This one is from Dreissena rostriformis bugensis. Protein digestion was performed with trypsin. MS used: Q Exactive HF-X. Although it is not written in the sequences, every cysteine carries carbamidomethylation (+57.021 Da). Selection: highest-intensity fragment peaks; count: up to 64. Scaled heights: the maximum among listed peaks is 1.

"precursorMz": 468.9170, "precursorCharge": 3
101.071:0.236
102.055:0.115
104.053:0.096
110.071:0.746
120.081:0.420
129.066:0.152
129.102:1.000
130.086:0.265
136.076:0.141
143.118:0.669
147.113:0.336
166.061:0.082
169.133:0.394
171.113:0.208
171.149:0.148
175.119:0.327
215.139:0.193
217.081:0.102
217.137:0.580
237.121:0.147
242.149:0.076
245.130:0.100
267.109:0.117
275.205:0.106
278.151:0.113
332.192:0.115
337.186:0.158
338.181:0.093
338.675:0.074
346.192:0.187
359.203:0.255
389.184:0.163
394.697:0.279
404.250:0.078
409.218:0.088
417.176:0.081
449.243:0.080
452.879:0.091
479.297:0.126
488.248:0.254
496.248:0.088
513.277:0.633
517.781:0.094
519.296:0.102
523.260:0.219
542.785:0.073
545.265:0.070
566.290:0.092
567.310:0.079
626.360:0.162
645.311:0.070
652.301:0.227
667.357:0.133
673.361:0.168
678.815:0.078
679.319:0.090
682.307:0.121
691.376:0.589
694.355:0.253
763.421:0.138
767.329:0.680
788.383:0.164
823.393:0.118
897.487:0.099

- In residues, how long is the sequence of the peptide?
  Residues: 12.

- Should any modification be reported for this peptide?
  No modification to report.

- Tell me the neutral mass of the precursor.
  1403.729 Da, where the mass equals 3 times (m/z − 1.00728).

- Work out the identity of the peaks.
  129.102 is y1-H2O; 110.071 is imm H; 147.113 is y1; 130.086 is y1-NH3; 101.071 is a2; 389.184 is y3-NH3; 129.066 is b2; 667.357 is y11++; 102.055 is imm E; 278.151 is y2; 519.296 is y4; 897.487 is y7; 104.053 is imm M; 517.781 is y8++; 242.149 is b3; 645.311 is b6

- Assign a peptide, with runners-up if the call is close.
  AGIEHHQIIQMK, probability 99%
Looks chimeric with: RLQDIHPDHEDAINAK, charge 4, m/z 468.74; its peaks: 332.192 is y3; 513.277 is b4; 626.360 is b5; 763.421 is b6